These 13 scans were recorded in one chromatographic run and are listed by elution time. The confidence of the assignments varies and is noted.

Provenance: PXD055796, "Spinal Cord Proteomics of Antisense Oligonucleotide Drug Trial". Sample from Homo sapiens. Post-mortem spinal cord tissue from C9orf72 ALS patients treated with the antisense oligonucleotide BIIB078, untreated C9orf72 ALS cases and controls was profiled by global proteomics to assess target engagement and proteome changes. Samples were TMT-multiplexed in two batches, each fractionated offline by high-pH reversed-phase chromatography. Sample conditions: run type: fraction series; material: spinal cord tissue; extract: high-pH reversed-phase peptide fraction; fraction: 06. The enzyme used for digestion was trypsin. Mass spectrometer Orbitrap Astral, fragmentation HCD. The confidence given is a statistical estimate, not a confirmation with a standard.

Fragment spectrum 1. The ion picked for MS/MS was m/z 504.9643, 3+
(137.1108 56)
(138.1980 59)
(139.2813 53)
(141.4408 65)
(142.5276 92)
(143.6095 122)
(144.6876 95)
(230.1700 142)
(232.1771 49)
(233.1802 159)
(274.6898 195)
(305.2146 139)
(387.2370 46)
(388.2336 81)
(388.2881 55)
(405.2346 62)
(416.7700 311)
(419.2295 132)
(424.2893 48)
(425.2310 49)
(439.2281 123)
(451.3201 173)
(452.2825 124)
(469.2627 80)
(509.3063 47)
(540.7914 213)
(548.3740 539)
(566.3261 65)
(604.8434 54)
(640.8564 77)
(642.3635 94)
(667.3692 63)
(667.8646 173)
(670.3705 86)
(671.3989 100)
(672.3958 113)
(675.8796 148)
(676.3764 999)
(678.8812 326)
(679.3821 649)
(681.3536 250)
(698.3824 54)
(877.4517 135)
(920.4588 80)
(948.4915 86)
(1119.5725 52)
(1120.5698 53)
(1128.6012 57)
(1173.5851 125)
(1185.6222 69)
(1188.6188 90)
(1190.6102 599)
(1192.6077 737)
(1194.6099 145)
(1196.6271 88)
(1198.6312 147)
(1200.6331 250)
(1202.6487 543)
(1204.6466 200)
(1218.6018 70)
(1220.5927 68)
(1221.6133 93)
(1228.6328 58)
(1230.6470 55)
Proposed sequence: (tmtpro)-FGGDRGAPK(tmtpro)
Est. probability: 0.99
PTMs: a TMTpro tag on the N-terminus and a TMTpro tag on K9 | Chemical formula: C55[13C]14H111N15[15N]4O18 | Calculated monoisotopic mass: 1511.8706 Da | Intensity explained: 23% | Backbone bonds with an ion: 7 of 8 | Protein: Myelin basic protein (MBP, P02686) | Order not fixed by the main ion series: G6-A7
Ions assigned: 451.32 -> y1 | 548.37 -> y2 | 274.69 -> y2++ | 416.77 -> y5++ | 452.28 -> b1 | 509.31 -> b2 | 566.33 -> b3 | 681.35 -> b4 | 419.23 -> b5++ | 877.45 -> b6-NH3 | 439.23 -> b6-NH3++ | 948.49 -> b7-NH3 | 424.29 -> a1 | 305.21 -> intact tag

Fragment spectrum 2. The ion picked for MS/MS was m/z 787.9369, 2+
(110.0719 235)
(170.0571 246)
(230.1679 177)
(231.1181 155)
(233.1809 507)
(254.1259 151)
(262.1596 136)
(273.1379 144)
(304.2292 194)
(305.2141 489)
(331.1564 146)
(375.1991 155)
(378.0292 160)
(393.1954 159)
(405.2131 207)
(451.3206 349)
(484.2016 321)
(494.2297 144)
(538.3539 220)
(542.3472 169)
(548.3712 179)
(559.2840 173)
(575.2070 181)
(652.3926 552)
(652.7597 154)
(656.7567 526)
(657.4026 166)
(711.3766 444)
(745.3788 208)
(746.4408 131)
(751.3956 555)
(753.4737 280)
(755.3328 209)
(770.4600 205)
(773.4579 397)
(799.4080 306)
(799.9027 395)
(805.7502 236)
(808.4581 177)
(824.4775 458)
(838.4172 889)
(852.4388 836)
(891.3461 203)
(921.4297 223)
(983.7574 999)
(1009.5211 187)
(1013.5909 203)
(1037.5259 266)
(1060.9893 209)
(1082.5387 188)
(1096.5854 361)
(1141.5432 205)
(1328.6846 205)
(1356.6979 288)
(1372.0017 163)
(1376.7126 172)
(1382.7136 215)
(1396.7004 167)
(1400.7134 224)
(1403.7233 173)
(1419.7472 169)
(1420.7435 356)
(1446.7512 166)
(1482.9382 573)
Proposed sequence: (tmtpro)-DYS(-h2o)VTANSK(tmtpro)
Est. probability: 0.50
Lower-ranked matches: (tmtpro)-D(-h2o)YSVTANSK(tmtpro) - 0.40
The fragments leave the site open.
Protein: L-lactate dehydrogenase B chain (LDHB, P07195)
Ions assigned, taking the likeliest candidate: 451.32 -> y1 | 538.35 -> y2 | 652.39 -> y3 | 824.48 -> y5 | 751.40 -> b4 | 852.44 -> b5 | 1037.53 -> b7 | 305.21 -> intact tag

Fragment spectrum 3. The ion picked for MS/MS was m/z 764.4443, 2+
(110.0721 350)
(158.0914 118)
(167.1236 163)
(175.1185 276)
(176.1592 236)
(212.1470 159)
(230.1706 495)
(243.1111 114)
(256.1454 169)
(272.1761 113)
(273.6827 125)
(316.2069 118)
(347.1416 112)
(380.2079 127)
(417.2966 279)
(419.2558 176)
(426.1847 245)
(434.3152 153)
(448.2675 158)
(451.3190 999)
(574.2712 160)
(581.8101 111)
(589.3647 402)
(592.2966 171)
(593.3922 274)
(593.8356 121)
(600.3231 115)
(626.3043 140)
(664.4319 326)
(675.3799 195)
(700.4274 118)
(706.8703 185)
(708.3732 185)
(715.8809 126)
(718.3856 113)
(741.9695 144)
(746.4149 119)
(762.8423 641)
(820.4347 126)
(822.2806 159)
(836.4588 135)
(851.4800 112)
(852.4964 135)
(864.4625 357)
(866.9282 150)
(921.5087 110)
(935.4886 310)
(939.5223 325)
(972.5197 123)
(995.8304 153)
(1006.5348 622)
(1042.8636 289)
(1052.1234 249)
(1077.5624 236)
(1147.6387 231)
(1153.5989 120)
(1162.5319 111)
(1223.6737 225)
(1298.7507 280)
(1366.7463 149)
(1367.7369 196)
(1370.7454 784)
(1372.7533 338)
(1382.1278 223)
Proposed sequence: (tmtpro)-GGGISGMAAAK(tmtpro)
Est. probability: 0.99
PTMs: a TMTpro tag on the N-terminus and a TMTpro tag on K11 | Chemical formula: C53[13C]14H116N14[15N]4O19S | Calculated monoisotopic mass: 1526.8736 Da | Intensity explained: 30% | Backbone bonds with an ion: 7 of 10 | Protein: Amine oxidase [flavin-containing] B (MAOB, P27338) | Order not fixed by the main ion series: G1-G2, G3-I4, G6-M7
Ions assigned: 451.32 -> y1 | 593.39 -> y3 | 664.43 -> y4 | 852.50 -> y6 | 939.52 -> y7 | 419.26 -> b2 | 589.36 -> b4 | 864.46 -> b7 | 935.49 -> b8 | 1006.53 -> b9 | 1077.56 -> b10 | 921.51 -> y7-H2O | 836.46 -> a7

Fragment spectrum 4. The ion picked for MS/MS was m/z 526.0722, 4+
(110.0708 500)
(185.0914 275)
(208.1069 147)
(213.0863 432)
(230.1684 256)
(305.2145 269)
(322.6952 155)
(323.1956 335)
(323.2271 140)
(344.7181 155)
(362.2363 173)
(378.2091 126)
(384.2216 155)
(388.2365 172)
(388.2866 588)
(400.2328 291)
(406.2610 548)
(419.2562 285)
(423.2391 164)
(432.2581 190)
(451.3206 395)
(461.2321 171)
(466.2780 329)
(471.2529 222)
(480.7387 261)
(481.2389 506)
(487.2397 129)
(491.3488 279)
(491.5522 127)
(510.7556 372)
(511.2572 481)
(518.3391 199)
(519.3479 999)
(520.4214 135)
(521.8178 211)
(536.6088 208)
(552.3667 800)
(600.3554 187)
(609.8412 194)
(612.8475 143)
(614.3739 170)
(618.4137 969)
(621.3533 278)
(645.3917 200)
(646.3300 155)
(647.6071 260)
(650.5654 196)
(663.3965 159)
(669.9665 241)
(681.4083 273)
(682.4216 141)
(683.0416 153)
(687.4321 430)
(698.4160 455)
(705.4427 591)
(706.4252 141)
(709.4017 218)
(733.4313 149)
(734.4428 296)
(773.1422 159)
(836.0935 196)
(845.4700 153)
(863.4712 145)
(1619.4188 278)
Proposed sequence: (tmtpro)-TLVSPN(deam)K(tmtpro)AETK(tmtpro)
Est. probability: 0.85
Lower-ranked matches: another sequence or form - 0.15
PTMs: a TMTpro tag on the N-terminus, deamidation on N6, a TMTpro tag on K7 and a TMTpro tag on K11 | Chemical formula: C75[13C]21H164N16[15N]6O28 | Calculated monoisotopic mass: 2100.2612 Da | Intensity explained: 39% | Backbone bonds with an ion: 7 of 10 | Protein: Breast carcinoma-amplified sequence 1 (BCAS1, O75363) | Order not fixed by the main ion series: P5-A8
Ions assigned: 451.32 -> y1 | 552.37 -> y2 | 681.41 -> y3 | 466.28 -> y7+++ | 406.26 -> b1 | 519.35 -> b2 | 618.41 -> b3 | 705.44 -> b4 | 663.40 -> y3-H2O | 734.44 -> y4-H2O | 733.43 -> y8-H2O++ | 687.43 -> b4-H2O | 491.35 -> a2 | 521.82 -> parent-NH3++++ | 645.39 -> PN(deam)K(tmtpro) internal | 845.47 -> PN(deam)K(tmtpro)AE internal | 305.21 -> intact tag

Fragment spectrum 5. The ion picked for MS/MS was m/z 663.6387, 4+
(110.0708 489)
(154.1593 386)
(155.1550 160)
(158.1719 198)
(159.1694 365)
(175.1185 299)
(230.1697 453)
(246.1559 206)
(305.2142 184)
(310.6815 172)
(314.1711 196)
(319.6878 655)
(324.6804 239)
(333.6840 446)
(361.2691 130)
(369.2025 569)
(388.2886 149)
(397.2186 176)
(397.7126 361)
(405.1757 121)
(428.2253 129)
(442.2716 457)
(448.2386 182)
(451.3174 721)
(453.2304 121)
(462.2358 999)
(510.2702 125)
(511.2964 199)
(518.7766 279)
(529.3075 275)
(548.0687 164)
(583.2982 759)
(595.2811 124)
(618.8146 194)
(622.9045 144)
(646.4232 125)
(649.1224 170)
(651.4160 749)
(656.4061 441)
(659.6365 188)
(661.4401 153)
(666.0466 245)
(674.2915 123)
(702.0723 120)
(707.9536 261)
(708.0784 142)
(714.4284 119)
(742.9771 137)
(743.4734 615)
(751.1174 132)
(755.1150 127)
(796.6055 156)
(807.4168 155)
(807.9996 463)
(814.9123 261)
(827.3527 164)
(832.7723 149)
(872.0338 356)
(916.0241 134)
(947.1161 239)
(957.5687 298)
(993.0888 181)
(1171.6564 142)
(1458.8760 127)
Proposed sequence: (tmtpro)-HSHAGELEALGGVK(tmtpro)PAVLTR via the M+1 peak
Est. probability: 0.99
PTMs: a TMTpro tag on the N-terminus and a TMTpro tag on K14 | Chemical formula: C105[13C]14H198N30[15N]4O33 | Calculated monoisotopic mass: 2649.5212 Da | Intensity explained: 54% | Backbone bonds with an ion: 13 of 19 | Protein: Band 3 anion transport protein (SLC4A1, P02730) | Order not fixed by the main ion series: G12-K14, P15-T19
Ions assigned: 175.12 -> y1 | 656.41 -> y6 | 622.90 -> y9++ | 651.42 -> y10++ | 707.95 -> y11++ | 743.47 -> y12++ | 808.00 -> y13++ | 957.57 -> y16++ | 993.09 -> y17++ | 708.08 -> y18+++ | 442.27 -> b1 | 529.31 -> b2 | 333.68 -> b3++ | 369.20 -> b4++ | 397.71 -> b5++ | 462.24 -> b6++ | 518.78 -> b7++ | 583.30 -> b8++ | 618.81 -> b9++ | 511.30 -> b2-H2O | 324.68 -> b3-H2O++ | 453.23 -> b6-H2O++ | 314.17 -> LEA internal | 646.42 -> GGVK(tmtpro) internal | 110.07 -> imm H | 305.21 -> intact tag

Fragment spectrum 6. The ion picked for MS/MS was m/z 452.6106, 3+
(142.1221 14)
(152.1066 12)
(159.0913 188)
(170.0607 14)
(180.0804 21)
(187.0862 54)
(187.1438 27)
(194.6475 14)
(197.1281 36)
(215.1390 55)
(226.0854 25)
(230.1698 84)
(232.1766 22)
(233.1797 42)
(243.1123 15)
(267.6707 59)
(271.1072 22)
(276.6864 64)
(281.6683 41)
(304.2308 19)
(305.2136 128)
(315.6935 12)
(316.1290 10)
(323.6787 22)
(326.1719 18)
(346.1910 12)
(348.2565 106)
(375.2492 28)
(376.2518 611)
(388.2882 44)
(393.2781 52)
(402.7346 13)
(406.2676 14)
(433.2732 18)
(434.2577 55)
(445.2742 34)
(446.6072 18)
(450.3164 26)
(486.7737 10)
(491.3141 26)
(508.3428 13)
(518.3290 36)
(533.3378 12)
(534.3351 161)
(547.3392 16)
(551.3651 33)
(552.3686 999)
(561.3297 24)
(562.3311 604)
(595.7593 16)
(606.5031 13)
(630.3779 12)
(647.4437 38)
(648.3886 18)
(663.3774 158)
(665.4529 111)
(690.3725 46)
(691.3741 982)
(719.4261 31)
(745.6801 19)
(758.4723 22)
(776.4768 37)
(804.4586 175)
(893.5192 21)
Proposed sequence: unknown

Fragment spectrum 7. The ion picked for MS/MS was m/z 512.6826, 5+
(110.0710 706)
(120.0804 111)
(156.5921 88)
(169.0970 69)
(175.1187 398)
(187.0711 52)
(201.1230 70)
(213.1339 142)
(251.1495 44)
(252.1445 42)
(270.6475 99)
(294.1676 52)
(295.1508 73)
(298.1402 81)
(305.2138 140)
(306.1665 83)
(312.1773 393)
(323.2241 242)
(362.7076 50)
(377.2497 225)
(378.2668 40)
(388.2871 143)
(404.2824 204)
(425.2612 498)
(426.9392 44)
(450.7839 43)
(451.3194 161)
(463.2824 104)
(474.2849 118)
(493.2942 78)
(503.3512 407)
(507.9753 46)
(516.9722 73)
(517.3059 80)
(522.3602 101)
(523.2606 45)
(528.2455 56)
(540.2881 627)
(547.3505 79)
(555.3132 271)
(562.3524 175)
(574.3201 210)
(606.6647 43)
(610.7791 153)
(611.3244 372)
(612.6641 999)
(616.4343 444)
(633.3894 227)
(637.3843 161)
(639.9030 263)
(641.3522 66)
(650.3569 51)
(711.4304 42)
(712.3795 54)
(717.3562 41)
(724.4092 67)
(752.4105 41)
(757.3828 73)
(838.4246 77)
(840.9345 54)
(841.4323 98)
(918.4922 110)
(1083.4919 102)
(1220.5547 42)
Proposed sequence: (tmtpro)-VANEAEFILSRQRAEDIHR via the M+1 peak
Est. probability: 0.75
Lower-ranked matches: another sequence or form - 0.25
Ions assigned: 175.12 -> y1 | 312.18 -> y2 | 156.59 -> y2++ | 425.26 -> y3 | 213.13 -> y3++ | 540.29 -> y4 | 270.65 -> y4++ | 404.28 -> b1 | 918.49 -> b6 | 294.17 -> y2-H2O | 295.15 -> y2-NH3 | 523.26 -> y4-NH3 | 110.07 -> imm H | 120.08 -> imm F | 305.21 -> intact tag

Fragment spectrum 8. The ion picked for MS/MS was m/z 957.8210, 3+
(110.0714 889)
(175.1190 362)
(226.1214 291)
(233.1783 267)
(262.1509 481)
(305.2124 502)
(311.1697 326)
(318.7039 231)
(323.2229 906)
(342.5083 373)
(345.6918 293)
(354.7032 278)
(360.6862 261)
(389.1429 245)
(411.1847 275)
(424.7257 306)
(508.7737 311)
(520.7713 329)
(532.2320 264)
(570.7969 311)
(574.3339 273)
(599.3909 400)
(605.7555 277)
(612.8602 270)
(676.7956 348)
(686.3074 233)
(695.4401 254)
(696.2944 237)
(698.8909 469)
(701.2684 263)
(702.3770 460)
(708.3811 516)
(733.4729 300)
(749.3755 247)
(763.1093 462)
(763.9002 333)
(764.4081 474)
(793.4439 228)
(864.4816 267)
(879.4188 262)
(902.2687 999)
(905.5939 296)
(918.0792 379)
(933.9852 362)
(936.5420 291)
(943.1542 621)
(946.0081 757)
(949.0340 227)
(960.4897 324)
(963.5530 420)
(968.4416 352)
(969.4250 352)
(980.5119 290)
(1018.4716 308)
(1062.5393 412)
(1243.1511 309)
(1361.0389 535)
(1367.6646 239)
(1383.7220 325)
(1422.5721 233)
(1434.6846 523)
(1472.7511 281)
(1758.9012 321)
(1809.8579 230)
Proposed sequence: (tmtpro)-SGSTAVGVLISPQHTYFINC(cam)GDSR via the M+1 peak
Est. probability: 0.70
Lower-ranked matches: another sequence or form - 0.30
Ions assigned: 175.12 -> y1 | 262.15 -> y2 | 411.18 -> y7++ | 968.44 -> y8 | 708.38 -> b5 | 864.48 -> b7 | 963.55 -> b8 | 676.80 -> y11-NH3++ | 110.07 -> imm H

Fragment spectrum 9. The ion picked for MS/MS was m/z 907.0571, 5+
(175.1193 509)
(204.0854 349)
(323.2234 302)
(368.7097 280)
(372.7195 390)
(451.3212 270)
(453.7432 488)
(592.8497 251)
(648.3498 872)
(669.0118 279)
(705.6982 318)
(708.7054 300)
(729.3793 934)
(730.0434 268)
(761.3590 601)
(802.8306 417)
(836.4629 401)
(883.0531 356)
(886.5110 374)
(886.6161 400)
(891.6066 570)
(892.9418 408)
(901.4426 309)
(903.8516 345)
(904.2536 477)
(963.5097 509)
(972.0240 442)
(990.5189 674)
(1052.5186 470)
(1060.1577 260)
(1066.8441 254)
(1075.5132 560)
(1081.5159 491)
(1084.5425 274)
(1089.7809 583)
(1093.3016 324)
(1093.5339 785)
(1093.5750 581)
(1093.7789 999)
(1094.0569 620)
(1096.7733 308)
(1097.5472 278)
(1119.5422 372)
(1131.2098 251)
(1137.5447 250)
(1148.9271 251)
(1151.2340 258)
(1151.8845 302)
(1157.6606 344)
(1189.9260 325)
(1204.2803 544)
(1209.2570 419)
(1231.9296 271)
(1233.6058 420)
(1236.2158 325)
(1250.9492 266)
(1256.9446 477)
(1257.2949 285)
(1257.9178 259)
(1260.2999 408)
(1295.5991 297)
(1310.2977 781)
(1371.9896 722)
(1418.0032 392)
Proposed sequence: (tmtpro)-LWC(cam)AAGVNLSGWRPNEDDAGN(deam)GVK(tmtpro)PAPGRDPLTC(cam)DR
Est. probability: 0.70
Lower-ranked matches: another sequence or form - 0.30
Ions assigned: 175.12 -> y1 | 761.36 -> y6 | 972.02 -> y15++ | 648.35 -> y15+++ | 705.70 -> y17+++ | 1093.58 -> y18++ | 729.38 -> y18+++ | 1052.52 -> y26+++ | 1081.52 -> y27+++ | 1209.26 -> y31+++ | 1371.99 -> y35+++ | 963.51 -> b6 | 1084.54 -> y18-H2O++

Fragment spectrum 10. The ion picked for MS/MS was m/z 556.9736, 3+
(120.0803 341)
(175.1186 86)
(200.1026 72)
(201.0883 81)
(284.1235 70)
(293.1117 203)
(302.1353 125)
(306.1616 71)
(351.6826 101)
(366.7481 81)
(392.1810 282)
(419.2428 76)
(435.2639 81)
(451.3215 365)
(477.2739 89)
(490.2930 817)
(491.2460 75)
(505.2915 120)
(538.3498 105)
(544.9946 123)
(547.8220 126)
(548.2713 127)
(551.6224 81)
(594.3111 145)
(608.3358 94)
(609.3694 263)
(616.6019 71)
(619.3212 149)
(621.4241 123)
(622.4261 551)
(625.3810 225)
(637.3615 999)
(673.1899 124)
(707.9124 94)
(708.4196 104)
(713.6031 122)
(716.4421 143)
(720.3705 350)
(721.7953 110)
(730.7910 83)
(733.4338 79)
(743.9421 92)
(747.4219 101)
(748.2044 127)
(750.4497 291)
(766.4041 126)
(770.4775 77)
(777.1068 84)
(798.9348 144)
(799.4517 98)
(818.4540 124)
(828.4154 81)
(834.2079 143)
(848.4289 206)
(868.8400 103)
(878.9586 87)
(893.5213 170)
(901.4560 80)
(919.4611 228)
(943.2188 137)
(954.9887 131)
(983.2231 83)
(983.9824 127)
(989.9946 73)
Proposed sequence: (tmtpro)-ANFLAQTEALMR
Est. probability: 0.99
PTMs: a TMTpro tag on the N-terminus | Chemical formula: C67[13C]7H122N18[15N]2O21S | Calculated monoisotopic mass: 1667.8990 Da | Intensity explained: 41% | Backbone bonds with an ion: 9 of 11 | Protein: Glucose-6-phosphate isomerase (GPI, P06744) | Order not fixed by the main ion series: A1-N2, E8-A9
Ions assigned: 175.12 -> y1 | 306.16 -> y2 | 419.24 -> y3 | 619.32 -> y5 | 720.37 -> y6 | 848.43 -> y7 | 919.46 -> y8 | 490.29 -> b2 | 637.36 -> b3 | 750.45 -> b4 | 351.68 -> y6-H2O++ | 901.46 -> y8-H2O | 609.37 -> a3 | 284.12 -> TEA-H2O internal | 302.14 -> TEA internal | 120.08 -> imm F

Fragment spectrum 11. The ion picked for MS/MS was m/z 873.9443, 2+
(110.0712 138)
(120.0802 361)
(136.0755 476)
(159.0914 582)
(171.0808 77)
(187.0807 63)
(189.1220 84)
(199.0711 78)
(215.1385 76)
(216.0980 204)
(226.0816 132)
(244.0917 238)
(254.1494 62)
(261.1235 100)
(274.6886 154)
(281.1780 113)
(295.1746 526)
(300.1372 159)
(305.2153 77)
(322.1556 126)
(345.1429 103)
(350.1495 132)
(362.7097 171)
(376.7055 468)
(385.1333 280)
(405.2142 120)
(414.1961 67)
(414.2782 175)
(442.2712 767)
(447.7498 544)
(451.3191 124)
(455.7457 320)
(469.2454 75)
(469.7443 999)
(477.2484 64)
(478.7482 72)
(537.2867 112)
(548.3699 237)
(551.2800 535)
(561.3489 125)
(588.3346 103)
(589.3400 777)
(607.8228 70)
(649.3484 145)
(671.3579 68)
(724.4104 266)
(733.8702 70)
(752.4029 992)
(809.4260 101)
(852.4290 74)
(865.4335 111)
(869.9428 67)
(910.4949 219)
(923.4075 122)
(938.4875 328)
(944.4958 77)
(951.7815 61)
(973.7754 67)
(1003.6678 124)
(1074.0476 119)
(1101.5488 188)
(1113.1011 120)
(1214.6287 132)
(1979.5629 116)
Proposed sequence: (tmtpro)-HFYWYLTNEGI
Est. probability: 0.99
PTMs: a TMTpro tag on the N-terminus | Chemical formula: C79[13C]7H116N16[15N]2O21 | Calculated monoisotopic mass: 1745.8738 Da | Intensity explained: 53% | Backbone bonds with an ion: 7 of 10 | Order not fixed by the main ion series: T7-E9, G10-I11
Ions assigned: 189.12 -> y2 | 442.27 -> b1 | 589.34 -> b2 | 752.40 -> b3 | 938.49 -> b4 | 1101.55 -> b5 | 551.28 -> b5++ | 1214.63 -> b6 | 607.82 -> b6++ | 414.20 -> y4-H2O | 649.35 -> b7-H2O++ | 414.28 -> a1 | 561.35 -> a2 | 724.41 -> a3 | 865.43 -> parent-NH3++ | 215.14 -> LT internal | 216.10 -> TN internal | 226.08 -> NE-H2O internal | 244.09 -> NE internal | 322.16 -> YW-CO internal | 350.15 -> YW internal | 110.07 -> imm H | 120.08 -> imm F | 136.08 -> imm Y | 159.09 -> imm W | 305.22 -> intact tag

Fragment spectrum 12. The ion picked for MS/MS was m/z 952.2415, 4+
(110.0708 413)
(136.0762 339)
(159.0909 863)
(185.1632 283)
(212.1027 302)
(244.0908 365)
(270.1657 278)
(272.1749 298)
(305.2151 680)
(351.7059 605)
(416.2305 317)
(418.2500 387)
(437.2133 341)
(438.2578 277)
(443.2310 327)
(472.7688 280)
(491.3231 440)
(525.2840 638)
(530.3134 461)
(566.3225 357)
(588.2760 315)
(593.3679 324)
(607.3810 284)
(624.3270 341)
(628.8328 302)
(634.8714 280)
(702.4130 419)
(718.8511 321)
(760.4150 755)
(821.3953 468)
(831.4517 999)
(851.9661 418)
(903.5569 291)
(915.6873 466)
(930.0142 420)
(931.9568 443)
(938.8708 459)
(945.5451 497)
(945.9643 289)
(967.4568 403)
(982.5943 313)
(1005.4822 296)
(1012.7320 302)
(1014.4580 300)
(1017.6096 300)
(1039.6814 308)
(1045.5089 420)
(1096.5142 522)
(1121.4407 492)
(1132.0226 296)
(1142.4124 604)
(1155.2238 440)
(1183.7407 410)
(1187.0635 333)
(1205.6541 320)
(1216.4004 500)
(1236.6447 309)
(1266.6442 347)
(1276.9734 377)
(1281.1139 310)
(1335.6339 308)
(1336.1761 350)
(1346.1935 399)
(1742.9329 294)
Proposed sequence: (tmtpro)-VSPNELILGWYATGHDITEHSVLIHEYYSR via the M+2 peak
Est. probability: 0.60
Lower-ranked matches: another sequence or form - 0.40
Ions assigned: 588.28 -> y4 | 967.46 -> y7 | 1266.64 -> y10 | 702.41 -> b4 | 831.45 -> b5 | 1187.06 -> y20-H2O++ | 110.07 -> imm H | 136.08 -> imm Y | 159.09 -> imm W | 305.22 -> intact tag

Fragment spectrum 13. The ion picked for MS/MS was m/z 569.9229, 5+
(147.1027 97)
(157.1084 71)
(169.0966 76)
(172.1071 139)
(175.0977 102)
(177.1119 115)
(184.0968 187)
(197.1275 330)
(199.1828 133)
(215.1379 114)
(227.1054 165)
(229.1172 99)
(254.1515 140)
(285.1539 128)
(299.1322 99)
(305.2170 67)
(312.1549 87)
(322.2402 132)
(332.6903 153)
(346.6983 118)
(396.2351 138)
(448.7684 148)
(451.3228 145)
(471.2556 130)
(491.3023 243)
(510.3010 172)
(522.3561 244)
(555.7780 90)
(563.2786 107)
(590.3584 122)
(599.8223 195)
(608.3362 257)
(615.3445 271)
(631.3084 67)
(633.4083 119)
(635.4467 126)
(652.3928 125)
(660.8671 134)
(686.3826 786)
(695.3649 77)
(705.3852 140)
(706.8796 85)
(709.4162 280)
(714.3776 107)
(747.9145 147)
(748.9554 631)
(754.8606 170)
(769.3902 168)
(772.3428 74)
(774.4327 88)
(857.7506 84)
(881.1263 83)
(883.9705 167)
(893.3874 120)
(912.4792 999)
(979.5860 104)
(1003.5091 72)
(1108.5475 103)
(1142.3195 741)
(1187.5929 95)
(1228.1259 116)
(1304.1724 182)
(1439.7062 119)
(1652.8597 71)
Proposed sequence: (tmtpro)-WVDPNSPVLLEDPVLC(cam)ALAK(tmtpro) via the M+1 peak
Est. probability: 0.90
PTMs: a TMTpro tag on the N-terminus, carbamidomethylation on C16 and a TMTpro tag on K20 | Chemical formula: C118[13C]14H212N26[15N]4O36S | Calculated monoisotopic mass: 2843.5752 Da | Intensity explained: 11% | Backbone bonds with an ion: 8 of 19 | Order not fixed by the main ion series: P4-S6, P7-V14, L15-A17
Ions assigned: 451.32 -> y1 | 522.36 -> y2 | 635.45 -> y3 | 979.59 -> y6 | 491.30 -> b1 | 590.36 -> b2 | 705.39 -> b3 | 1003.51 -> b6 | 1652.86 -> b12-NH3